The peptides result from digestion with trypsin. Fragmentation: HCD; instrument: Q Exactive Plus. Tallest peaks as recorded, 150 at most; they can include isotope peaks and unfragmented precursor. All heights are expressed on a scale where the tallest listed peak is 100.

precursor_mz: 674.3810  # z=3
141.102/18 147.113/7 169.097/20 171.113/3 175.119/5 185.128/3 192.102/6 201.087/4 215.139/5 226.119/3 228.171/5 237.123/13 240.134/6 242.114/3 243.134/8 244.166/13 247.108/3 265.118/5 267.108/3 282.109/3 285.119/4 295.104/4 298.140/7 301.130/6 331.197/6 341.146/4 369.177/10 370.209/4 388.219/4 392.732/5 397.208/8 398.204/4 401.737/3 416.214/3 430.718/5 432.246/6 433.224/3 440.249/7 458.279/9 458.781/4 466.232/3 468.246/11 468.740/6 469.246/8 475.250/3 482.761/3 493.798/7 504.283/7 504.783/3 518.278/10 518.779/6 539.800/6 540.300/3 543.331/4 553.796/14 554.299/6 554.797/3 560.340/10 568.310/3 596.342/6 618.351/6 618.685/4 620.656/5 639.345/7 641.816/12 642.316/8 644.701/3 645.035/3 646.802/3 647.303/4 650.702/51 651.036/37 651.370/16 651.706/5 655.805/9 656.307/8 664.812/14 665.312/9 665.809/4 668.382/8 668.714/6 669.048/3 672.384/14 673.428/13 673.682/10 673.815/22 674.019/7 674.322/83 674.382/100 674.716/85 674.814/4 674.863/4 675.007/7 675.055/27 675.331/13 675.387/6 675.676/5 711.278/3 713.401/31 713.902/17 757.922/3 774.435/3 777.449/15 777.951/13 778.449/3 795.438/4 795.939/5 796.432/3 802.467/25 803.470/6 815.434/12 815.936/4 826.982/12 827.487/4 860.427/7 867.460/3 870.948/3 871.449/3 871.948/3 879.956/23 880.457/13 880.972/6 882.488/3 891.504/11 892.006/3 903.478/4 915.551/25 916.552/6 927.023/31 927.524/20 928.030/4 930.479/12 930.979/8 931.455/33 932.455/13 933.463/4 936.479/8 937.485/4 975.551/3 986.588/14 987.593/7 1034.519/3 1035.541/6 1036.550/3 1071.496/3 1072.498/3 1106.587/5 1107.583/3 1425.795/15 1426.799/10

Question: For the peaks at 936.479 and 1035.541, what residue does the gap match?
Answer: They sit 99.062 apart, and that matches valine (V) (residue mass 99.068).

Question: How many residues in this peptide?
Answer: It has 20 residues.

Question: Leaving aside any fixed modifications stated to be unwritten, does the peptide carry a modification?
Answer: None to report.

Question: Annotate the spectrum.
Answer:
- y1 +K, 147.113
- y2 +P, 244.166
- y3 +S, 331.197
- y4 +T, 432.246
- y5 +K, 560.340
- y7 +EI, 802.467
- y7^2, 401.737
- y8 +L, 915.551
- y8^2, 458.279
- y9 +A, 986.588
- y9^2, 493.798
- y10^2 +V, 543.331
- y14, 1425.795
- y14^2, 713.401
- y15^2 +K, 777.449
- y16^2 +V, 826.982
- y17^2 +E, 891.504
- y18^2 +A, 927.023
- y18^3, 618.351
- y19^2 +P, 975.551
- y19^3, 650.702
- b2 +AP, 169.097
- b3 +A, 240.134
- b4 +E, 369.177
- b5 +V, 468.246
- b6 +K, 596.342
- b10, 936.479
- b10^2, 468.740
- b11 +V, 1035.541
- b11^2, 518.278
- b12 +A, 1106.587
- b12^2, 553.796
- y7-18^2, 392.732
- b18-17^2, 880.972
- a2, 141.102
- a5, 440.249
- precursor-18^3, 668.382
- precursor^3, 674.382
- int(VA), 171.113
- int(AL), 185.128
- int(AE), 201.087
- int(LE-28), 215.139
- int(PGA), 226.119
- int(VK), 228.171
- int(LE), 243.134
- int(PAE), 298.140
- int(PGAD), 341.146
- int(PAEV), 397.208
- y8^2+i, 458.781
- b10^2+i, 469.246
- b11^2+i, 518.779
- b12^2+i, 554.299
- b12^2+2i, 554.797
- y18^3+i, 618.685
- y19^3+i, 651.036
- y19^3+2i, 651.370
- y19^3+3i, 651.706
- precursor-18^3+i, 668.714
- precursor-18^3+2i, 669.048
- precursor^3+i, 674.716
- y14^2+i, 713.902
- y15^2+i, 777.951
- y15^2+2i, 778.449
- y7+i, 803.470
- y16^2+i, 827.487
- y17^2+i, 892.006
- y8+i, 916.552
- y18^2+i, 927.524
- y18^2+2i, 928.030
- b10+i, 937.485
- y9+i, 987.593
- b11+i, 1036.550
- b12+i, 1107.583
- y14+i, 1426.799

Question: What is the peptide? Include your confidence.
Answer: APAEVKPGADVALEIKTSPK
Estimated probability: 99%